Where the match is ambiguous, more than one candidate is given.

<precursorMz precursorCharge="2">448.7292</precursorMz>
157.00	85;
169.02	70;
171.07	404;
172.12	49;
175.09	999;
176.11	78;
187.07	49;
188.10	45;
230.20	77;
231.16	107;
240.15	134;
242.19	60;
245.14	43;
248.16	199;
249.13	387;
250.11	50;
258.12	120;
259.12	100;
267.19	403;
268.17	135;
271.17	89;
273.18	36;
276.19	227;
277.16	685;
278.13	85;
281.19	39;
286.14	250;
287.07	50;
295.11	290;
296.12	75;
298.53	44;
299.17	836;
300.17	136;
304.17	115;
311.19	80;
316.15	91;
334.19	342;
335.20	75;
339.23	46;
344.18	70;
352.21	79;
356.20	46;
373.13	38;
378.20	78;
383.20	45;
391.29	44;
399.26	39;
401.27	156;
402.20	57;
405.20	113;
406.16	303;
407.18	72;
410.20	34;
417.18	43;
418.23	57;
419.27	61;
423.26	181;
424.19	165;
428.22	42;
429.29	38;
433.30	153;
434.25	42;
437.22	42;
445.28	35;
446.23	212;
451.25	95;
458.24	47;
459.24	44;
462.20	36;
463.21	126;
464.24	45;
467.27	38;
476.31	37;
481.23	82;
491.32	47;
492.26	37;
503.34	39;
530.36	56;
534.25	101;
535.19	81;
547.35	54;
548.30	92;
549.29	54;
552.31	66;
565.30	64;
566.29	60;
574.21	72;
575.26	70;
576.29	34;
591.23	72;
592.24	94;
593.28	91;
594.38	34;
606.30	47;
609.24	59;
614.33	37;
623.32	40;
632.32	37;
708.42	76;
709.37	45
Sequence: GIQFFEGV
Est. probability: 95%
Formula: C43H61N9O12 | Monoisotopic mass: 895.4440 Da | Matched intensity: 27% | Backbone bonds with an ion: 5 of 7 | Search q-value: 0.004 | Precursor neutral mass: 895.444 Da
Fragment annotation:
175.09	y2
299.17	b3
171.07	b2
286.14	y3-H2O
446.23	b4
304.17	y3
451.25	y4
271.17	a3
157.00	y2-H2O
428.22	b4-H2O
281.19	b3-H2O

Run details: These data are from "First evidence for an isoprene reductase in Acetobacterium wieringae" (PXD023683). The sample: organism: enrichment culture (Acetobacterium wieringae and Comamonas sp.); material: cells; medium: H2/bicarbonate minimal medium; treatment: no isoprene; time: 10 days. Proteins were proteolysed with trypsin. For these measurements the instrument was Orbitrap Fusion Lumos and fragmentation was done by HCD. Low-resolution MS/MS; allow 0.5 m/z on fragment masses.